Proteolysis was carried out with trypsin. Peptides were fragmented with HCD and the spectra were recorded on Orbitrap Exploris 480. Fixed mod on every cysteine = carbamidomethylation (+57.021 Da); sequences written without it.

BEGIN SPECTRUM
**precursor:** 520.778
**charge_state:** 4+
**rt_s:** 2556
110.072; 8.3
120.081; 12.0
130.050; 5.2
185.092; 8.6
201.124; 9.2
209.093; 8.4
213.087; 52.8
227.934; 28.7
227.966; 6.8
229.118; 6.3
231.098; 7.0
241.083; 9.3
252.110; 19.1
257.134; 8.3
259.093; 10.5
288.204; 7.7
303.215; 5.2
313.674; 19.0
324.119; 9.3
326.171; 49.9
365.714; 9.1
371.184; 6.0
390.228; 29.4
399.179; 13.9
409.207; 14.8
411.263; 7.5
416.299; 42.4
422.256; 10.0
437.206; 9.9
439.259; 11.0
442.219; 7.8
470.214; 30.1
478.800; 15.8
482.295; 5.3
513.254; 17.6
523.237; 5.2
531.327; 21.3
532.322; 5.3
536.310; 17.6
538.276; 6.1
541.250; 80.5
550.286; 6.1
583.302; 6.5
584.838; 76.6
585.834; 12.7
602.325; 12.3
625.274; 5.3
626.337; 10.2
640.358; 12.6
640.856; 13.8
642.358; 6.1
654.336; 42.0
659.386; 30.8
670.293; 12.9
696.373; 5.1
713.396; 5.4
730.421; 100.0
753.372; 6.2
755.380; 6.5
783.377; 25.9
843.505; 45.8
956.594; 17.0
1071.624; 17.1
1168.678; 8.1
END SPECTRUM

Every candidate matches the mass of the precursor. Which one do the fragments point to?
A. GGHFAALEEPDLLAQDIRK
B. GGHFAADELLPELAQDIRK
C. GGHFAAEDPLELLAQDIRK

Candidate A.

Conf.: 0.99
Fragment annotation:
110.07,imm. H
120.08,imm. F
185.09,int. PD-CO
201.12,int. DL-CO
213.09,int. PD
229.12,int. DL
231.10,int. EE-CO
241.08,int. EE-H2O
252.11,b3
259.09,int. EE
303.22,y2
326.17,int. PDL
365.71,y6 2+
371.18,a4
390.23,y10 3+
399.18,b4
416.30,y3
422.26,y7 2+
439.26,int. PDLL
442.22,a5
470.21,b5
478.80,y8 2+
513.25,a6
523.24,b6-H2O
531.33,y4
536.31,y9 2+
541.25,b6
584.84,y10 2+
626.34,a7
640.36,y11-H2O 2+
640.86,y11-NH3 2+
642.36,y5-NH3
654.34,b7
659.39,y5
713.40,y6-NH3
730.42,y6
755.38,a8
783.38,b8
843.51,y7
956.59,y8
1071.62,y9
1168.68,y10